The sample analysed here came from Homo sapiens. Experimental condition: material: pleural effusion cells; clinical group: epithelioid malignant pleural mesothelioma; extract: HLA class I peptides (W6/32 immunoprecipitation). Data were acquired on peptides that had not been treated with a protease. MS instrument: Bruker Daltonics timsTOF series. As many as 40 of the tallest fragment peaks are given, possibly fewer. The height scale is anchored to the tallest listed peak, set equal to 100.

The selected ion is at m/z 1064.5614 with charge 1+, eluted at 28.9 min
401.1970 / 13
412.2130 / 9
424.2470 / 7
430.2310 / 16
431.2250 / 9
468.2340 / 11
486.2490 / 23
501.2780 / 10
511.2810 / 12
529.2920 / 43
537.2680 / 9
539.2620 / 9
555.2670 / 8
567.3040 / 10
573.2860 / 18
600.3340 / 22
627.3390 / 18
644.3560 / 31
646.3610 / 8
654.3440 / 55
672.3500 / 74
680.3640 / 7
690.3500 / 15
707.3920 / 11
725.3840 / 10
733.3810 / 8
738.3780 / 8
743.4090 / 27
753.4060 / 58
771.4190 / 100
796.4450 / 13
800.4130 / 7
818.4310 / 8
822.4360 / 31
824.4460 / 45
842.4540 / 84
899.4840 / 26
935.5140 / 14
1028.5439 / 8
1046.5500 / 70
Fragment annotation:
822.4360 → y(8)
935.5140 → y(9) +I
486.2490 → b(4)
573.2860 → b(5) +S
672.3500 → b(6) +V
771.4190 → b(7) +V
842.4540 → b(8) +A
899.4840 → b(9) +G
555.2670 → b(5)-H2O
654.3440 → b(6)-H2O
753.4060 → b(7)-H2O
824.4460 → b(8)-H2O
644.3560 → a(6)
1046.5500 → precursor-H2O
401.1970 → internal-DSVV
430.2310 → internal-KDSV
Interpretation: EIKDSVVAGF (0.99)
PTMs: none
Calculated monoisotopic mass: 1063.5550 Da
Precursor error: -0.8 ppm
Intensity explained: 69%
Bond coverage: 8 of 9
Taxon: Homo sapiens
Precursor neutral mass: 1063.554 Da